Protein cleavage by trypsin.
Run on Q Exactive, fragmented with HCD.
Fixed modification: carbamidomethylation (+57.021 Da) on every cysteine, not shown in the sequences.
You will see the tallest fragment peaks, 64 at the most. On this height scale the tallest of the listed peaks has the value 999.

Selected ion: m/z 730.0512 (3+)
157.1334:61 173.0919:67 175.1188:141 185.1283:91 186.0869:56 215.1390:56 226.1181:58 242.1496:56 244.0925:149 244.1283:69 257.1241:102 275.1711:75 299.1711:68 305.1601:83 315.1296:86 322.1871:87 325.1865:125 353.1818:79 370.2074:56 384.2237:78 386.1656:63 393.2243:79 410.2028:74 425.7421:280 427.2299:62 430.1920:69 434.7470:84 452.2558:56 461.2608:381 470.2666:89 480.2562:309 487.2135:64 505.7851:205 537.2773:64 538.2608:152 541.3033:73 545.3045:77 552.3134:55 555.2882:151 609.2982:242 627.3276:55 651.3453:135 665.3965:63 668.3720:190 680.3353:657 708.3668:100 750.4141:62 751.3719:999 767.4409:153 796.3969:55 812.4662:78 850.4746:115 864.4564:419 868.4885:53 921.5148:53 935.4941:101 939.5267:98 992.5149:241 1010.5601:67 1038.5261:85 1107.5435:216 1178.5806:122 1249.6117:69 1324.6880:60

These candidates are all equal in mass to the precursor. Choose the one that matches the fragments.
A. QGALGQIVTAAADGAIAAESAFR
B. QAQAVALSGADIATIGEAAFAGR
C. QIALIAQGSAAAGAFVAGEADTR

A, i.e. QGALGQIVTAAADGAIAAESAFR.

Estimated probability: 0.99
Fragment annotation: 157.1334 internal-AL-CO; 173.0919 internal-TA; 175.1188 y1; 185.1283 internal-AL; 186.0869 b2; 226.1181 internal-TAA-H2O; 242.1496 internal-QI; 244.0925 internal-ADG; 244.1283 internal-TAA; 257.1241 b3; 299.1711 internal-LGQ; 305.1601 y2-NH3; 315.1296 internal-AADG; 322.1871 y2; 353.1818 b4-NH3; 370.2074 b4; 393.2243 y3; 410.2028 b5-NH3; 427.2299 b5; 480.2562 y4; 537.2773 b6-H2O; 538.2608 b6-NH3; 555.2882 b6; 609.2982 y5; 651.3453 b7-NH3; 668.3720 b7; 680.3353 y6; 750.4141 b8-NH3; 751.3719 y7; 767.4409 b8; 850.4746 b9-H2O; 864.4564 y8; 868.4885 b9; 921.5148 b10-H2O; 935.4941 y9; 939.5267 b10; 992.5149 y10; 1010.5601 b11; 1107.5435 y11; 1178.5806 y12; 1249.6117 y13; 1324.6880 b15